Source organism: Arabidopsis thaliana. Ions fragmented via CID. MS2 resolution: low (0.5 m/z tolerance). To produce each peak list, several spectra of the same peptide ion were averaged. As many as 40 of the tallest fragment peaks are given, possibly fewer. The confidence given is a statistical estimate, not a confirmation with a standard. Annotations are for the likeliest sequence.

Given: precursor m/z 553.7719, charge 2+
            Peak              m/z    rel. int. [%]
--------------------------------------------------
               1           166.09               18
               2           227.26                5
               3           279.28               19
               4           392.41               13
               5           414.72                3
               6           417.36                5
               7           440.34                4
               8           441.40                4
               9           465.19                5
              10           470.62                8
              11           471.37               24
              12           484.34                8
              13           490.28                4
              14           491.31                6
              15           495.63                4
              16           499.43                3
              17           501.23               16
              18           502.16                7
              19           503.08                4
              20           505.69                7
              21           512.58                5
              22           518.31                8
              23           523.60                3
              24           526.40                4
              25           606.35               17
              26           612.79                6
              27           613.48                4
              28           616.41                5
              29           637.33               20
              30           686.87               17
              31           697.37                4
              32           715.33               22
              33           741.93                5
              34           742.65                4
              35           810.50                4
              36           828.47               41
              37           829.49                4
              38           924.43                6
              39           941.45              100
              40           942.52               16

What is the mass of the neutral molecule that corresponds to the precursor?
1105.529 Da, i.e. (m/z − 1.00728) × 2.

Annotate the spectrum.
166.09 [y_1] | 279.28 [y_2] | 392.41 [y_3] | 484.34 [b_5-NH3] | 491.31 [y_4] | 501.23 [b_5] | 502.16 [b_5 13C] | 606.35 [y_5] | 616.41 [b_6] | 697.37 [b_7-H2O] | 715.33 [b_7] | 810.50 [b_8-H2O] | 828.47 [b_8] | 829.49 [b_8 13C] | 924.43 [b_9-NH3] | 941.45 [b_9] | 942.52 [b_9 13C]

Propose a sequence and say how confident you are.
DAEGQDVLLF
Confidence: high